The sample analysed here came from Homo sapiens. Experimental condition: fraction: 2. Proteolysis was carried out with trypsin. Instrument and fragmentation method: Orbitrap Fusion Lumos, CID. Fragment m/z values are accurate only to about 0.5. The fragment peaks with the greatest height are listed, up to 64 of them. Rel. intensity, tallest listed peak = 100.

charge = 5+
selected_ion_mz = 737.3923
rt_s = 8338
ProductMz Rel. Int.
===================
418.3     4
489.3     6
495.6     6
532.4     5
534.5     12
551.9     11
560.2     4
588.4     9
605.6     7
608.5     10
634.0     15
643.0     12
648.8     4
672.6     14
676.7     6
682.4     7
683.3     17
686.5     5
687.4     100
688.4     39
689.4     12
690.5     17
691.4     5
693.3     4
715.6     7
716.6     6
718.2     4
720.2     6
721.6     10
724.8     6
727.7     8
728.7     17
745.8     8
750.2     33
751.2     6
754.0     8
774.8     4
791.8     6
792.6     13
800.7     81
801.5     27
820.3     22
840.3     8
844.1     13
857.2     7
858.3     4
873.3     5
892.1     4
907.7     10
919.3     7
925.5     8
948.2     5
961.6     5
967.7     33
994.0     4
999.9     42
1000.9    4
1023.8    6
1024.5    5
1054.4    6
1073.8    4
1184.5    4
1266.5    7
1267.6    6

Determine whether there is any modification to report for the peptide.
Yes, the peptide is modified: a TMT 6/10/11-plex tag on the N-terminus and a TMT 6/10/11-plex tag on K28.

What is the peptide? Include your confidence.
1. (+229.16)-SEAAVPPWVDTNDEETIQQQILALSADK(+229.16)R - fairly high

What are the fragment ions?
mz,ion
418.3,a2
489.3,a3
532.4,y2
534.5,b8++
551.9,y8++
588.4,b4
608.5,y9++
672.6,y10++
687.4,b5
688.4,b5 iso1
800.7,y12++
907.7,y14++
999.9,y24+++

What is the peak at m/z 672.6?
The signal at m/z 672.6 corresponds to y10++, namely the last 10 residues (QILALSADKR), charge 2+.